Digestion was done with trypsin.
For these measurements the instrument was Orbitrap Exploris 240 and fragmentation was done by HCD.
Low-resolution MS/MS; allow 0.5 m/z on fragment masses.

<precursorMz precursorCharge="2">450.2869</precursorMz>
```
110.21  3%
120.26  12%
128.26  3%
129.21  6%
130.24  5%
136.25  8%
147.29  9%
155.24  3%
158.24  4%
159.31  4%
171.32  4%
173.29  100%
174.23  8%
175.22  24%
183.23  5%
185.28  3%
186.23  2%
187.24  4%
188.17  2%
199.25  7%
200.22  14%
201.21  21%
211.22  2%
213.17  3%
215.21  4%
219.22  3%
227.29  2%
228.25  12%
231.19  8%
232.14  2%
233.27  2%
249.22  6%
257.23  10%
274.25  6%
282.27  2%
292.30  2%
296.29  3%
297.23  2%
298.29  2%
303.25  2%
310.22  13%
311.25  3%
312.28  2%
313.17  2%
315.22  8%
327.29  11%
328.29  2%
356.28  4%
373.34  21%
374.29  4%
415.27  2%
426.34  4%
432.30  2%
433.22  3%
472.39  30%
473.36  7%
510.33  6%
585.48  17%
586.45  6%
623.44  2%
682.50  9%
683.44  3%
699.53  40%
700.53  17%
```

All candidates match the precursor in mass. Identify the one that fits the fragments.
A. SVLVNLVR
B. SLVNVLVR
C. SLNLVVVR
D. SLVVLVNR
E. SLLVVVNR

SLNLVVVR (C). Matched b and y ions by option: 3 for A, 4 for B, 8 for C, 3 for D and 4 for E.

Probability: 0.99
Ion assignments:
| m/z | ion |
|---|---|
| 175.22 | y1 +R |
| 274.25 | y2 +V |
| 373.34 | y3 +V |
| 472.39 | y4 +V |
| 585.48 | y5 +L |
| 699.53 | y6 +N |
| 201.21 | b2 +SL |
| 315.22 | b3 +N |
| 257.23 | y2-17 |
| 356.28 | y3-17 |
| 682.50 | y6-17 |
| 183.23 | b2-18 |
| 298.29 | b3-17 |
| 510.33 | b5-17 |
| 173.29 | a2 |
| 374.29 | y3 13C |
| 473.36 | y4 13C |
| 586.45 | y5 13C |
| 683.44 | y6-17 13C |
| 700.53 | y6 13C |